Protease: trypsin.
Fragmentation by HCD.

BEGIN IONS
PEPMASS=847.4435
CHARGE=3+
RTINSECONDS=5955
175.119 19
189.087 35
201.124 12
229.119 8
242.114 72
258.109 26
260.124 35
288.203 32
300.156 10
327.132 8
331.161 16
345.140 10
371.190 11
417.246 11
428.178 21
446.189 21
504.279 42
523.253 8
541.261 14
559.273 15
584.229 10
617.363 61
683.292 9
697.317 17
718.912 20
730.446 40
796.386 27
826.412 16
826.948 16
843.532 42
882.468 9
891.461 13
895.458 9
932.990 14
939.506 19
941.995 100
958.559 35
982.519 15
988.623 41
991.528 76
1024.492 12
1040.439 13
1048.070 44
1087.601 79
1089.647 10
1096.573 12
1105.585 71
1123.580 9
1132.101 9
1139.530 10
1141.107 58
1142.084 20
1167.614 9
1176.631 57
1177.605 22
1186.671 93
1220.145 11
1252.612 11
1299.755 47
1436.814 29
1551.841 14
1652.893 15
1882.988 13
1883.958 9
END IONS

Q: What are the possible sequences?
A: TSAADLVTETDHLVEDLIISELR
P(correct): 0.99

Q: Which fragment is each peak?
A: 175.119 [y1], 189.087 [b2], 201.124 [int. VT], 229.119 [int. DL], 242.114 [b3-H2O], 258.109 [int. AAD], 260.124 [b3], 288.203 [y2], 300.156 [int. ADL], 331.161 [b4], 345.140 [int. SAAD], 417.246 [y3], 428.178 [b5-H2O], 446.189 [b5], 504.279 [y4], 541.261 [b6-H2O], 559.273 [b6], 617.363 [y5], 718.912 [y12++], 730.446 [y6], 826.948 [y14++], 843.532 [y7], 882.468 [y15-H2O++], 891.461 [y15++], 932.990 [y16-H2O++], 941.995 [y16++], 958.559 [y8], 982.519 [y17-H2O++], 991.528 [y17++], 1048.070 [y18++], 1087.601 [y9], 1096.573 [y19-H2O++], 1105.585 [y19++], 1132.101 [y20-H2O++], 1141.107 [y20++], 1167.614 [y21-H2O++], 1176.631 [y21++], 1186.671 [y10], 1220.145 [y22++], 1299.755 [y11], 1436.814 [y12], 1551.841 [y13], 1652.893 [y14], 1882.988 [y16]

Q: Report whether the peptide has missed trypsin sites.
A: Missed cleavages: none.